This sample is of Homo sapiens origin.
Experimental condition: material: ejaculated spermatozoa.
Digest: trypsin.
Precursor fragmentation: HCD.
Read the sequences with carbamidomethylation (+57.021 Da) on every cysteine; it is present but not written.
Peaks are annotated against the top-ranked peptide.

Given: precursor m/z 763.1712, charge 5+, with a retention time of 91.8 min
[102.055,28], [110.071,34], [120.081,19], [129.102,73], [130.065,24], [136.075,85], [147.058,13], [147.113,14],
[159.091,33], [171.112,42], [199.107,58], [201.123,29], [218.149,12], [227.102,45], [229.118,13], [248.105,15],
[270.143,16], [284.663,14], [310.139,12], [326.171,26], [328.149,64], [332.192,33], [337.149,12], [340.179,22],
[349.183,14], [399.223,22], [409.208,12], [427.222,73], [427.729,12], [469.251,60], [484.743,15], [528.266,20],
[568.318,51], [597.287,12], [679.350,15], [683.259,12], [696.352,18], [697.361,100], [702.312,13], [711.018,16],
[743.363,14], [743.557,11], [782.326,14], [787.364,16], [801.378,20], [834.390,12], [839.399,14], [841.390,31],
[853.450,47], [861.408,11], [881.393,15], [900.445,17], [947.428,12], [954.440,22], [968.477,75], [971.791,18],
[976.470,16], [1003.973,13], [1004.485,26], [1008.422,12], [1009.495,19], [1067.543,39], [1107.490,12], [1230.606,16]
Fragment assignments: 102.055 is E immonium, 110.071 is H immonium, 120.081 is F immonium, 129.102 is y1-18, 136.075 is Y immonium, 147.113 is y1, 159.091 is W immonium, 171.112 is a2, 199.107 is b2, 201.123 is y2-17, 218.149 is y2, 227.102 is int. PE, 229.118 is int. EV, 284.663 is y5^2+, 310.139 is b3-18, 326.171 is int. PEV, 328.149 is b3, 332.192 is y3, 340.179 is y6-18^2+, 349.183 is y6^2+, 399.223 is a4, 409.208 is b4-18, 427.222 is b4, 469.251 is y4, 484.743 is y9^2+, 528.266 is b5, 568.318 is y5, 679.350 is y6-18, 697.361 is y6, 787.364 is b7, 853.450 is y8, 861.408 is b22^3+, 947.428 is b17^2+, 968.477 is y9, 1067.543 is y10, 1230.606 is y11
Best hit: TPEVTCVVVDVSHEDPEVQFKWYVDGVEVHNAK
Match probability: 0.99
Modified residues: only the fixed ones
Calculated mass: 3810.8199 Da